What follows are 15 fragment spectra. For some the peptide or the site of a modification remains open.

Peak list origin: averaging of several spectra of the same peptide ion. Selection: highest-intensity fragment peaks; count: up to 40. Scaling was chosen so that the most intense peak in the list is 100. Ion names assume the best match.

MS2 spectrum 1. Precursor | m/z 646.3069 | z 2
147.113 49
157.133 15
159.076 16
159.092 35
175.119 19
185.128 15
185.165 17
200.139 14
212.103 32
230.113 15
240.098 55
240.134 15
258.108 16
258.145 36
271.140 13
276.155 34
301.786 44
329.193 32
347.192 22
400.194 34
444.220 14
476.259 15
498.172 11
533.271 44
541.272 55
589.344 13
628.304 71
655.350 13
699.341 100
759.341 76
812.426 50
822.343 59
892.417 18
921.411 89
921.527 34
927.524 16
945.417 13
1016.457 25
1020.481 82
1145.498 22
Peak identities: y1 (147.11), y2 (276.16), y3 (347.19), y4 (533.27), y7 (892.42), b3 (400.19), b6 (759.34), b7 (945.42), b8 (1016.46), b9 (1145.50), y2-H2O (258.15), imm. W (159.09)
Candidate peptides:
1) QRDPFDWAEK [0.99]

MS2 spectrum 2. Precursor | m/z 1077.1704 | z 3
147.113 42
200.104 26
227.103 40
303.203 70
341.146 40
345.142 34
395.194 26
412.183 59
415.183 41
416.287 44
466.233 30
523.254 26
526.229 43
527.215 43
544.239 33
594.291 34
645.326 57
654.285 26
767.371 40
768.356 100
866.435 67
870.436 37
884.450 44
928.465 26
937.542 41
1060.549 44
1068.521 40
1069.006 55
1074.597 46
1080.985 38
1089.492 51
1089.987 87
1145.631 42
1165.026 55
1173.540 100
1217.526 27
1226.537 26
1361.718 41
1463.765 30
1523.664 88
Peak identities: y6 (645.33), y10 (1226.54), y13 (1523.66), y20^2+ (1089.49), y22^2+ (1173.54), b2 (200.10), b6 (544.24), b9 (884.45), y20-NH3^2+ (1080.99), y22-NH3^2+ (1165.03), b4-NH3 (341.15), b5-NH3 (412.18), b6-H2O (526.23), b6-NH3 (527.22), b7-H2O (654.29), b8-H2O (767.37), b8-NH3 (768.36), b9-H2O (866.44), internal-PE (227.10), internal-TGAD (345.14), internal-PAPE (395.19), internal-PAPEA (466.23), internal-PAPEAG (523.25), y20^2+ 13C (1089.99)
Candidate peptides:
1) QATGADQLVPAPEAGATQPAEFHC(cam)HPSNTIN [0.60]

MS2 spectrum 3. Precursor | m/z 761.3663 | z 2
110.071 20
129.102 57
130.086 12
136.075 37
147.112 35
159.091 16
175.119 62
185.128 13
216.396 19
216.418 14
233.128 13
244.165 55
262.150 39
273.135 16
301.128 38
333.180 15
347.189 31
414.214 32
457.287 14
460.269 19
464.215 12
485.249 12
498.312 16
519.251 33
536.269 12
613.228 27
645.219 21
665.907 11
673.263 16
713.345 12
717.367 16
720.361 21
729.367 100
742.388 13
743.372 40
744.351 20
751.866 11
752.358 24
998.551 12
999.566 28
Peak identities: y1 (147.11), y2 (244.17), y1-H2O (129.10), y1-NH3 (130.09), parent-CH4SO^2+ (729.37), parent-H2O^2+ (752.36), imm. Y (136.08)
Candidate peptides:
1) PPYSVGETGM(ox)VGSPK [0.60]

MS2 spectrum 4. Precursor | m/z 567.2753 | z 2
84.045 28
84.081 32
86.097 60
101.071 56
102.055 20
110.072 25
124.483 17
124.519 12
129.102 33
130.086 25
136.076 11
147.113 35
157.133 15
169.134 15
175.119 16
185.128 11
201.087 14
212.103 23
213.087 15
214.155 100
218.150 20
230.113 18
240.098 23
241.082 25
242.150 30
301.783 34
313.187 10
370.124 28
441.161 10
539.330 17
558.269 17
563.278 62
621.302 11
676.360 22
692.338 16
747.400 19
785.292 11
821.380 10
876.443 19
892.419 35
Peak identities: y1 (175.12), y5 (563.28), y6 (676.36), y7 (747.40), y8 (876.44), b2-H2O (240.10), b2-NH3 (241.08), b3-NH3 (370.12), b4-NH3 (441.16), a1 (101.07), a2 (230.11), parent-H2O^2+ (558.27), imm. E-H2O (84.05), imm. L/I (86.10), imm. E (102.06)
Candidate peptides:
1) QEEAISEATR [0.99]

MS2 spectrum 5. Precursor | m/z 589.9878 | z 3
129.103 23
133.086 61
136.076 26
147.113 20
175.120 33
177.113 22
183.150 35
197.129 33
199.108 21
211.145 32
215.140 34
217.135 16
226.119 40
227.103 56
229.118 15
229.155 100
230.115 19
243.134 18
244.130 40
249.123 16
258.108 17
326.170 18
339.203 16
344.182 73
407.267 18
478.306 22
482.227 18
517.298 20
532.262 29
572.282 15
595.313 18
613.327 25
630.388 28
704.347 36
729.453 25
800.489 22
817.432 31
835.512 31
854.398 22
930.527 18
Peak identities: y1 (147.11), y5 (517.30), y6 (630.39), y7 (729.45), y8 (800.49), b3 (326.17), y1-H2O (129.10), y2-NH3 (229.16)
Candidate peptides:
1) PN(deam)LGSNAEALAVIAEAVK [0.80]
2) PNLGSN(deam)AEALAVIAEAVK [0.10]

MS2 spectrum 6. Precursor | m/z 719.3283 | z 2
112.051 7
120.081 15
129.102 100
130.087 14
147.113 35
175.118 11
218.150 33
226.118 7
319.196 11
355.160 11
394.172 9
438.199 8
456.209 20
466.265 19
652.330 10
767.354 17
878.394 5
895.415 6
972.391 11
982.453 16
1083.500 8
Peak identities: y1 (147.11), y2 (218.15), y3 (319.20), y4 (466.27), y6 (652.33), y7 (767.35), y8 (895.42), y9 (982.45), y10 (1083.50), b3 (355.16), b4 (456.21), b9 (972.39), y1-H2O (129.10), y1-NH3 (130.09), y8-NH3 (878.39), b4-H2O (438.20), imm. F (120.08)
Candidate peptides:
1) Q(pyro)DKTSQDADFTAK [0.99]

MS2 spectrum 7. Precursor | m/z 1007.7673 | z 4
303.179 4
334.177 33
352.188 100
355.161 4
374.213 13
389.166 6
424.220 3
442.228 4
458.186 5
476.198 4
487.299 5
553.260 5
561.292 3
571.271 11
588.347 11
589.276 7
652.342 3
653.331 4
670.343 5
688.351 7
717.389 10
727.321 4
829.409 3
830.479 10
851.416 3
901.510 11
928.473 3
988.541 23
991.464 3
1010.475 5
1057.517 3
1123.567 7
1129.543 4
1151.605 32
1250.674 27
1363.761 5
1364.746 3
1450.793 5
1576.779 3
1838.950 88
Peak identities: y5 (653.33), y8 (1010.48), y9 (1123.57), y13 (1576.78), y9-H2O^2+ (553.26)
Candidate peptides:
1) QLAYPIN(deam)KLHKAHYVLM(ox)N(deam)VEAPQEVIDELETTFR [0.60]

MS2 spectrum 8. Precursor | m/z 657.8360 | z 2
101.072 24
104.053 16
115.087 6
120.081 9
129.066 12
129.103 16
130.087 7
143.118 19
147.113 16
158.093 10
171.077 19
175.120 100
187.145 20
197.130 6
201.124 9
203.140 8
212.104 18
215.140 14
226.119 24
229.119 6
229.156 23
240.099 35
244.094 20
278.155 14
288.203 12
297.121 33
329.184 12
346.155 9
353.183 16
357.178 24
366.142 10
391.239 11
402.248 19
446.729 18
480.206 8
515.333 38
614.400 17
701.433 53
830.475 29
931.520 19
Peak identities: y1 (175.12), y2 (288.20), y3 (402.25), y4 (515.33), y5 (614.40), y6 (701.43), y7 (830.48), y8 (931.52), b2 (240.10), b3 (297.12), y1-NH3 (158.09), b4-H2O (366.14), a2 (212.10), imm. Q (101.07)
Candidate peptides:
1) Q(pyro)QGSTESVLNLR [0.99]

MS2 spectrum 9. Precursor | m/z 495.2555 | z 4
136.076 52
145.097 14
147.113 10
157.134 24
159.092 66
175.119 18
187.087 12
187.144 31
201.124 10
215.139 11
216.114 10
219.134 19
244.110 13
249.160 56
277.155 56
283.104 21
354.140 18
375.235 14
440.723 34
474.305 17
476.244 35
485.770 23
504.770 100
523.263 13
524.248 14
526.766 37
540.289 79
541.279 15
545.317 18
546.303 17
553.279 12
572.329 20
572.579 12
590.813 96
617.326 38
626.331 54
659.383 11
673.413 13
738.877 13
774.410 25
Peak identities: y1 (147.11), y10^2+ (504.77), y11^2+ (540.29), y12^2+ (590.81), y13^2+ (626.33), y15-H2O^2+ (738.88), b3-NH3 (283.10), b4-NH3 (354.14), b6-H2O (523.26), b6-NH3 (524.25), internal-GW-CO (216.11), internal-GW (244.11), imm. W (159.09)
Candidate peptides:
1) QGNALGWATAGGSGFRGSRK [0.90]

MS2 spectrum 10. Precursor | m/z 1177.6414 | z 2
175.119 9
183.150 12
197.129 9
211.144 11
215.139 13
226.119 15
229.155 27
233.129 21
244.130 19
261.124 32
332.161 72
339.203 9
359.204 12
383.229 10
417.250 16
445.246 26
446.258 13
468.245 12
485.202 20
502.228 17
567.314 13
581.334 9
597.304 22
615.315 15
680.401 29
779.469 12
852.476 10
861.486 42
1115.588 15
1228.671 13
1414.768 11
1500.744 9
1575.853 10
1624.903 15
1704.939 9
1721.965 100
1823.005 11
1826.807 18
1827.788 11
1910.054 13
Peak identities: y4 (446.26), y9 (1115.59), y10 (1228.67), y12 (1414.77), y14 (1624.90), y15 (1721.97), y15^2+ (861.49), y16 (1823.01), y17 (1910.05), b2 (261.12), b3 (332.16), b4 (445.25), y2-H2O (244.13), y15-NH3 (1704.94), y15-H2O^2+ (852.48), b6-H2O (615.32), a2 (233.13), a4 (417.25), internal-PL-CO (183.15), internal-PL (211.14)
Candidate peptides:
1) PYALSTPPLSVINQWQLALDK [0.99]

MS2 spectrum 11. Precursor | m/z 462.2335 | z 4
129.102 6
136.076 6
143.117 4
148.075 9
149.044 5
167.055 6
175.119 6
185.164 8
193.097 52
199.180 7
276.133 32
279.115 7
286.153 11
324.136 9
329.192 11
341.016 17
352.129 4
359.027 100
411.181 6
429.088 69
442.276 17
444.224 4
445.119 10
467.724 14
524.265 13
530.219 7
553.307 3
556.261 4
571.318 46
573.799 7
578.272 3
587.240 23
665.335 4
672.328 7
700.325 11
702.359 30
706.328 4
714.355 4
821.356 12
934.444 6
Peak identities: y1 (175.12), y4 (578.27), y5 (706.33), y6 (821.36), y6^2+ (411.18), y7 (934.44), y7^2+ (467.72), y8^2+ (524.27), y9^2+ (573.80), b2 (286.15), b4 (530.22), b5 (587.24), b6 (700.33), a6 (672.33)
Candidate peptides:
1) REEDGIVLIDQDKC(cam)R [0.99]

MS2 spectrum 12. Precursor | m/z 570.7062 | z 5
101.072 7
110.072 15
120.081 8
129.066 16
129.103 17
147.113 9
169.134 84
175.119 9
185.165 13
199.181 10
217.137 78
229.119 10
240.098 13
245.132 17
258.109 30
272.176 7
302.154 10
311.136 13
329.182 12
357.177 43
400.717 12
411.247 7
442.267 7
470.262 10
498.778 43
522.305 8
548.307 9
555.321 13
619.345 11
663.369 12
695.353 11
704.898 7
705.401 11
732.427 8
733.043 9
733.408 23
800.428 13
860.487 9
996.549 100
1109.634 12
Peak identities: y1 (175.12), y3 (411.25), y4 (548.31), y5 (619.35), y6 (732.43), y7 (860.49), y19^3+ (733.04), b2-NH3 (240.10), b3-NH3 (311.14), b5-H2O (522.31), a1 (101.07), imm. H (110.07)
Candidate peptides:
1) QQALVLINEHDAKSEDVVQLAHHVR [0.90]

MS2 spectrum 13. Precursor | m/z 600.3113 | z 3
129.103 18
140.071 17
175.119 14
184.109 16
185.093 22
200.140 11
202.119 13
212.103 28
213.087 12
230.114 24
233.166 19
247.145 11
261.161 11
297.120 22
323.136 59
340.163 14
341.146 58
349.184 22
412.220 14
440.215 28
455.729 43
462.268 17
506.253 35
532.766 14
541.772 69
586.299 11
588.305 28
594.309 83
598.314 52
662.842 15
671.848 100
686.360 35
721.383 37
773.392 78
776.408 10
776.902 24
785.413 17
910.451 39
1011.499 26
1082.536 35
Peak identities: y1 (175.12), y3 (349.18), y4 (462.27), y6 (686.36), y7 (773.39), y8 (910.45), y8^2+ (455.73), y9 (1011.50), y9^2+ (506.25), y10 (1082.54), y10^2+ (541.77), y11^2+ (598.31), y12^2+ (671.85), y13^2+ (721.38), y14^2+ (785.41), b2 (230.11), y10-H2O^2+ (532.77), y12-H2O^2+ (662.84), y14-H2O^2+ (776.41), y14-NH3^2+ (776.90), b2-H2O (212.10), b2-NH3 (213.09), b3-H2O (340.16), b3-NH3 (341.15), b4-NH3 (440.22), b5-H2O (586.30), a2 (202.12), parent-H2O^3+ (594.31), internal-FI-CO (233.17), internal-VF (247.15), internal-FI (261.16)
Candidate peptides:
1) QTQVFIATHSSHISSR [0.99]

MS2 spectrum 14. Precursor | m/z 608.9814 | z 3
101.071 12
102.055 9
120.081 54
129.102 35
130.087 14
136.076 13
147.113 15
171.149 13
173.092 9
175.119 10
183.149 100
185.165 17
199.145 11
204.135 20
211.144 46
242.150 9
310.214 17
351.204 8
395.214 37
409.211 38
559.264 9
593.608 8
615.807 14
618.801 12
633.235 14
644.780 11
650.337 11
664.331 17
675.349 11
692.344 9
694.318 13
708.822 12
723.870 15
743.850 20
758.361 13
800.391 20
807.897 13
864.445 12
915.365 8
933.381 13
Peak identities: y1 (147.11), y2 (204.14), y3 (351.20), y8 (933.38), y12^2+ (708.82), y13^2+ (758.36), y14^2+ (807.90), y15^2+ (864.45), b2 (211.14), b3 (310.21), y1-H2O (129.10), y1-NH3 (130.09), y8-H2O (915.37), a2 (183.15), internal-VV-CO (171.15), internal-VV (199.15), internal-LQ (242.15), imm. Q (101.07), imm. E (102.06), imm. F (120.08)
Candidate peptides:
1) PLVVLQEIPEGNFFGK + a potassium ion in place of a proton (+37.956 Da) (site open) [0.99]

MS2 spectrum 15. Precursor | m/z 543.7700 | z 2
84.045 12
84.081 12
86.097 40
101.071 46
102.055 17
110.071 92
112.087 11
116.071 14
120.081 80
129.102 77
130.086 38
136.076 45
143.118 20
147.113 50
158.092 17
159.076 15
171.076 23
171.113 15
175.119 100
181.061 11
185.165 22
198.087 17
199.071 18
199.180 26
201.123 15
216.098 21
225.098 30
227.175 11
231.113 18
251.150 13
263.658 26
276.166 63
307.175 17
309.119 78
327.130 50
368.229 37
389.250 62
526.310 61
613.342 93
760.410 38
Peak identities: y1 (175.12), y2 (276.17), y3 (389.25), y4 (526.31), y4^2+ (263.66), y5 (613.34), y5^2+ (307.18), y6 (760.41), b2 (199.07), b3 (327.13), y1-NH3 (158.09), b2-H2O (181.06), b3-H2O (309.12), a1 (84.05), a2 (171.08), internal-SQ-H2O (198.09), internal-SQ (216.10), internal-SH (225.10), internal-HI (251.15), imm. L/I (86.10), imm. Q (101.07), imm. H (110.07), imm. R-NH3 (112.09), imm. F (120.08)
Candidate peptides:
1) Q(pyro)SQFSHITR [0.99]

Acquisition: Derived from Escherichia coli. Fragmentation | HCD.